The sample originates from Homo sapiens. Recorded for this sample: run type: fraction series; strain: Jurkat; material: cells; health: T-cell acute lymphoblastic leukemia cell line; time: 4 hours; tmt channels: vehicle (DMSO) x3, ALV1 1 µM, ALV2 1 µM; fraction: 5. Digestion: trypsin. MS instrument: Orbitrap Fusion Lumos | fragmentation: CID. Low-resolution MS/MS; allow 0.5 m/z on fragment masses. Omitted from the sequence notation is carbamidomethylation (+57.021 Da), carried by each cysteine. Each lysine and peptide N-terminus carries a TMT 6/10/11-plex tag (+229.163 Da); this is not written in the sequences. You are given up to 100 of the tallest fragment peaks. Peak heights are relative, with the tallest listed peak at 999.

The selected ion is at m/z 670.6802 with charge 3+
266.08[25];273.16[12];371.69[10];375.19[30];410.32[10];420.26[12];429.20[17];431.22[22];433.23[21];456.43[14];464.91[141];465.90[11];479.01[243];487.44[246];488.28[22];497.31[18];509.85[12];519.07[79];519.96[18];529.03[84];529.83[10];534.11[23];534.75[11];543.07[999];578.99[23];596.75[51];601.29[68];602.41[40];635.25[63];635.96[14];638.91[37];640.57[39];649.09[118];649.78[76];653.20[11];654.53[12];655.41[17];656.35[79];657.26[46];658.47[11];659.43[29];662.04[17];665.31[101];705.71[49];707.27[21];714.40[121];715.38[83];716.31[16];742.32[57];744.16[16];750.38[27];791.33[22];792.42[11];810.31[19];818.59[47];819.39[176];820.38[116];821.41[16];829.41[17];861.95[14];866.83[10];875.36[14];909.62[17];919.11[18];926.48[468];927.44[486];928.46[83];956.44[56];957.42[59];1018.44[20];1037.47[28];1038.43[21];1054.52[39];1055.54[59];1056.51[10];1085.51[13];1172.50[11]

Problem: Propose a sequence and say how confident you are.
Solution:
  NSPQYHQPDLPEISR (0.99)

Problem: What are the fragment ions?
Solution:
m/z 375.19: y3
m/z 431.22: b2
m/z 479.01: b6^2
m/z 543.07: b7^2
m/z 601.29: y5
m/z 649.09: b9^2
m/z 656.35: b4
m/z 714.40: y6
m/z 818.59: b12^2
m/z 819.39: b5
m/z 820.38: b5+i
m/z 926.48: y8
m/z 956.44: b6
m/z 1037.47: y9-17
m/z 1038.43: y9-17+i
m/z 1054.52: y9

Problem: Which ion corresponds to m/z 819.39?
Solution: Peak m/z 819.39 -> b5: the first 5 residues (NSPQY), charge 1+.